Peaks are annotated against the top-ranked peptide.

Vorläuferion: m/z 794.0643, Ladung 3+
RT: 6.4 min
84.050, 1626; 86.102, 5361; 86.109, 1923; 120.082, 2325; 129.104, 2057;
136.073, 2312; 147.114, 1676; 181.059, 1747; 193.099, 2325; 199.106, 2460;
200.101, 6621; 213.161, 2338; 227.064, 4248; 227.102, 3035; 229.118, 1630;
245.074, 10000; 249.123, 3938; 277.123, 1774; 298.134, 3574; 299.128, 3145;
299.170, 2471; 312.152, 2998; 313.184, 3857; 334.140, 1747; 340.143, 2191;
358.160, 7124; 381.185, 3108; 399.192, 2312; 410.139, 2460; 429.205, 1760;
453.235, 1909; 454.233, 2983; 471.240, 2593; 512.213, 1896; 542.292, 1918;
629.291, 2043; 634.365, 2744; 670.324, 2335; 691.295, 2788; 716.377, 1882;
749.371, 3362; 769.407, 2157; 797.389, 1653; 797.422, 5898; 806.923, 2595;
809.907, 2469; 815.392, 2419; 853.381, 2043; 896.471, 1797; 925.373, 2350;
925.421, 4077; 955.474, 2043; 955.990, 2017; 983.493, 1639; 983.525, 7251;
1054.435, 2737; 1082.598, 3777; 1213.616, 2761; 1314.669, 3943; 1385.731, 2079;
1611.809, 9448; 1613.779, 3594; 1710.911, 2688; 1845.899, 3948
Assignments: 147.11 = y1 +K | 634.37 = y5 | 797.42 = y6 +Y | 983.53 = y8 +SV | 1082.60 = y9 +V | 1213.62 = y10 +M | 1314.67 = y11 +T | 1385.73 = y12 +A | 1611.81 = y14 +PE | 1710.91 = y15 +V | 955.47 = y17²⁺ +AQ | 245.07 = b2 +ED | 358.16 = b3 +I | 471.24 = b4 +I | 542.29 = b5 +A | 769.41 = b7 +QV | 129.10 = y1-H2O | 749.37 = y13-NH3²⁺ | 797.39 = y14-H2O²⁺ | 227.06 = b2-H2O | 453.24 = b4-H2O | 199.11 = internal-PE-CO | 200.10 = internal-AQ | 227.10 = internal-PE | 229.12 = internal-DI | 299.17 = internal-AQV | 313.18 = internal-IAQ | 410.14 = internal-YMD | 629.29 = internal-PEATMV | 136.07 = imm Y
Best candidate: EDIIAQVPEATMVSVYMDLKK (confidence 0.99)
Chemical formula: C105H174N24O34S2; Calculated monoisotopic mass: 2379.2066 Da; Precursor error: -14.9 ppm; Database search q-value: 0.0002; Protein match: RNA polymerase sigma factor RpoD (rpoD, P55993); Organism: Helicobacter pylori; Order not fixed by the main ion series: E1-D2, P8-E9, S14-V15, M17-K20

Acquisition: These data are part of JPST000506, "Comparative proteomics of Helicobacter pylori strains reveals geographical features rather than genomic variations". Experimental condition: organism: Helicobacter pylori. The digesting enzyme was trypsin.